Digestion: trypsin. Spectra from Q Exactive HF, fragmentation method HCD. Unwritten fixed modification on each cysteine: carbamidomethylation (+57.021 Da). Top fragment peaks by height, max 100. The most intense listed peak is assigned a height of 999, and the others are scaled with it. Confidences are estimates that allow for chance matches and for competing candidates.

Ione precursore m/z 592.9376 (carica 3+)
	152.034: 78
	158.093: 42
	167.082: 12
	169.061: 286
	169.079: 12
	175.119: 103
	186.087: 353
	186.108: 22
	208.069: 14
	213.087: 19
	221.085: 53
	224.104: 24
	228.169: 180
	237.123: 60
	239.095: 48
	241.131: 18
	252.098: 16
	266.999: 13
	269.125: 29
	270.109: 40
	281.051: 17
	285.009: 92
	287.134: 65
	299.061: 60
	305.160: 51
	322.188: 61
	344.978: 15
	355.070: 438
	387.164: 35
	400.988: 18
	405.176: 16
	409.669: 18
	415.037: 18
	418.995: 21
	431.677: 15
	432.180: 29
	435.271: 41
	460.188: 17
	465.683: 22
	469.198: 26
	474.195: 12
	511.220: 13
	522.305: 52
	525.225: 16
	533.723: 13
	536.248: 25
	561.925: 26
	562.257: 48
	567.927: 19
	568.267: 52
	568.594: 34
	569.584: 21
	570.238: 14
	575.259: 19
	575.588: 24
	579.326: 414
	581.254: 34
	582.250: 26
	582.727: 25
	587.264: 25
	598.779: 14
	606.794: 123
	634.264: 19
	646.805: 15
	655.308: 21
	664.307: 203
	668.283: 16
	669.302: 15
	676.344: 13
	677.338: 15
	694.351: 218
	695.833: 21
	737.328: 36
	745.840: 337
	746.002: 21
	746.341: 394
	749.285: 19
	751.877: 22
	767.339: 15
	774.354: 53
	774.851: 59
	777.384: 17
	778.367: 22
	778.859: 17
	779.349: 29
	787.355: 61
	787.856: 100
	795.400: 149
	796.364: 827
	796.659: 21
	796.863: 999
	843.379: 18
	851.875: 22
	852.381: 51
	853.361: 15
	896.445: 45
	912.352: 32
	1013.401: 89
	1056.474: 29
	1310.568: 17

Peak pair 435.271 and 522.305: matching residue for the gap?
Gap 87.034: serine (S), residue mass 87.032.

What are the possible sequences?
#1 GQTYDRCTTDGSLFR - confident

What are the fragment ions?
175.12 [y1], 322.19 [y2], 435.27 [y3], 522.31 [y4], 579.33 [y5], 694.35 [y6], 795.40 [y7], 896.45 [y8], 1056.47 [y9], 606.79 [y10^2], 664.31 [y11^2], 745.84 [y12^2], 796.36 [y13^2], 186.09 [b2], 287.13 [b3], 305.16 [y2-NH3], 676.34 [y6-H2O], 777.38 [y7-H2O], 778.37 [y7-NH3], 1310.57 [y11-NH3], 655.31 [y11-H2O^2], 737.33 [y12-NH3^2], 787.36 [y13-H2O^2], 787.86 [y13-NH3^2], 851.88 [y14-NH3^2], 169.06 [b2-NH3], 269.13 [b3-H2O], 270.11 [b3-NH3], 158.09 [a2], 587.26 [parent-NH3^3], 536.25 [internal-TYDR], 746.34 [y12^2 M+1], 796.86 [y13^2 M+1]

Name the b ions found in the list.
b2 and b3.

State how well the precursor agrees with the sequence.
The deviation from the calculated m/z of 592.9372 is +0.7 ppm.

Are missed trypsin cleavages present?
1, namely after R6.

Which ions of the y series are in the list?
y1, y2, y3, y4, y5, y6, y7, y8, y9, y10, y11, y12 and y13.